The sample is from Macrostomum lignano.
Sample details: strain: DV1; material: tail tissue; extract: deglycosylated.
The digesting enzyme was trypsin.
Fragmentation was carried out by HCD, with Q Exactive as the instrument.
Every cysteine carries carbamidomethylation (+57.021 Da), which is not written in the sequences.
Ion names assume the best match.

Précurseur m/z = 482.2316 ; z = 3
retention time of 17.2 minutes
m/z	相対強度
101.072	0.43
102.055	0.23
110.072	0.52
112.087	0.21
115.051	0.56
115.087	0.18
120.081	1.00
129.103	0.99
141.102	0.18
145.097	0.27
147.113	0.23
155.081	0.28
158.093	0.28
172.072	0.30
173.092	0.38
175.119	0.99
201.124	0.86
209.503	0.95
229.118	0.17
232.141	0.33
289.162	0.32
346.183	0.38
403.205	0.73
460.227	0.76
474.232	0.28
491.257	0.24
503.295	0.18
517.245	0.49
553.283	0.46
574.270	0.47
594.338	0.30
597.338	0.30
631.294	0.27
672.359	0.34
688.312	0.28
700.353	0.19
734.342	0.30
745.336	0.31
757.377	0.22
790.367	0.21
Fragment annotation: 175.119: y1; 232.141: y2; 289.162: y3; 346.183: y4; 403.205: y5; 460.227: y6; 517.245: y7; 574.270: y8; 631.294: y9; 688.312: y10; 745.336: y11; 553.283: b6; 700.353: b7; 757.377: b8; 158.093: y1-NH3; 672.359: a7; 115.051: int GG; 155.081: int PG; 172.072: int GGG; 101.072: Imm-Q; 112.087: Imm-R-NH3; 120.081: Imm-F
Putative peptide: RPGQGGFGGGGGGGGGGR
Reliability: very strong
Modifications: none
Elemental formula: C57H89N25O20
Monoisotopic mass: 1443.6716 Da
Bonds covered: 12 of 17
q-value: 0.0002
From protein: CCHC-type domain-containing protein (BOX15_Mlig026997g2, A0A267GK73)
Precursor neutral mass: 1443.673 Da
Residues whose order the peaks leave open: R1-G6